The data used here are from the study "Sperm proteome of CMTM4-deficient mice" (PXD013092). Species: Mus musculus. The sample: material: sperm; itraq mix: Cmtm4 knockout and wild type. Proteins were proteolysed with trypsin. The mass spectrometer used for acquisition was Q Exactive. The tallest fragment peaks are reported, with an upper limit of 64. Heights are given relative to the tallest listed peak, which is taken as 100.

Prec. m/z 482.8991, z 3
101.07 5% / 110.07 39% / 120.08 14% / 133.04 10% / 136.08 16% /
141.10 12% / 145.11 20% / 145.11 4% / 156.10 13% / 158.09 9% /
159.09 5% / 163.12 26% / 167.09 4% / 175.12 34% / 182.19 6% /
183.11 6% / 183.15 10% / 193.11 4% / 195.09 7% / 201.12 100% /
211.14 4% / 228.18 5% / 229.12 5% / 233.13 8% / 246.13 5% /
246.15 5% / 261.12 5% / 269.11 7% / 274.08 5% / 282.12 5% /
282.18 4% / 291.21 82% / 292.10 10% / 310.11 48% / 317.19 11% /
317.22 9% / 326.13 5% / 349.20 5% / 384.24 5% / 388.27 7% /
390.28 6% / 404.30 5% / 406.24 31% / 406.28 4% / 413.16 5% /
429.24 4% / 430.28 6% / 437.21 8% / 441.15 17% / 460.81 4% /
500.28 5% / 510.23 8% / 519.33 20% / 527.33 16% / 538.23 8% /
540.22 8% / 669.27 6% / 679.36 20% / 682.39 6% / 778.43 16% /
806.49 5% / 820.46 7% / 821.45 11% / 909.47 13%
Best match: DIDGHMVC(cam)LDK(itraq4)
Conf.: 0.99
Runners-up: none close
Mods: carbamidomethylation on C8 and an iTRAQ 4-plex tag on K11
Error: -0.7 ppm
Share of listed intensity explained: 57%
Backbone bonds with an ion: 7 of 10
Order taken from the database: D1-I2, D3-H5
Annotation: [(201.12, "a2"), (291.21, "y1"), (310.11, "int DGH"), (110.07, "immonium H"), (406.24, "y2"), (145.11, "tag ion"), (519.33, "y3"), (679.36, "y4"), (441.15, "int DGHM"), (778.43, "y5"), (909.47, "y6"), (133.04, "immonium C(cam)"), (538.23, "b5"), (510.23, "a5"), (195.09, "int GH"), (269.11, "int HM"), (669.27, "b6"), (326.13, "b6-H2O++"), (229.12, "b2"), (167.09, "int GH-CO")]